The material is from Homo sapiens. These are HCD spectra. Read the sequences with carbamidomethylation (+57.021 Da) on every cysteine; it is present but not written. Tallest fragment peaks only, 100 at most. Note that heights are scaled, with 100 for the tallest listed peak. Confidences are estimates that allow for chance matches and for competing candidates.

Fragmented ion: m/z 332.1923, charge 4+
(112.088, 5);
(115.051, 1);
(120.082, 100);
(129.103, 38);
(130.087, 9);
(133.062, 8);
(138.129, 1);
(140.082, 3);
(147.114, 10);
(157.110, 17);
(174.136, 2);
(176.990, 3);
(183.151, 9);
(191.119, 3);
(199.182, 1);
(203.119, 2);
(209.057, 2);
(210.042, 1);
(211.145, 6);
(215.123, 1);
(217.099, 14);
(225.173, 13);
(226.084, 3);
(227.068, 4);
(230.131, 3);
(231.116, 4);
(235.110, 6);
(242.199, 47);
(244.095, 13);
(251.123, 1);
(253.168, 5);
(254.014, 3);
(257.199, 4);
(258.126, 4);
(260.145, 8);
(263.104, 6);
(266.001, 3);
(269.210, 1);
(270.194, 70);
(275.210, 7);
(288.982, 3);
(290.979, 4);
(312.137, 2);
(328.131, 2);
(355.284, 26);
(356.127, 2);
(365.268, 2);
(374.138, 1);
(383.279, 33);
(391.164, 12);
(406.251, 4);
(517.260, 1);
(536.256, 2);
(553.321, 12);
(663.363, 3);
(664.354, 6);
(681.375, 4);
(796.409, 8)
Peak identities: 147.114 = y1 +K, 275.210 = y2 +K, 406.251 = y3 +M, 553.321 = y4 +F, 681.375 = y5 +Q, 796.409 = y6 +D, 270.194 = b2 +RL, 383.279 = b3 +L, 129.103 = y1-H2O, 130.087 = y1-NH3, 257.199 = y2-H2O, 664.354 = y5-NH3, 253.168 = b2-NH3, 365.268 = b3-H2O, 242.199 = a2, 355.284 = a3, 235.110 = internal-FD-CO, 244.095 = internal-DQ, 260.145 = internal-MK, 263.104 = internal-FD, 391.164 = internal-FDQ, 112.088 = imm(R-NH3), 120.082 = imm(F)
Likeliest peptide: RLLFDQFMKK 99%
Chemical formula: C62H100N16O14S; Precursor error: +5.7 ppm; Explained intensity: 76%; Backbone bonds with an ion: 8 of 9; Observed mass: 1324.740 Da; Order taken from the database: R1-L2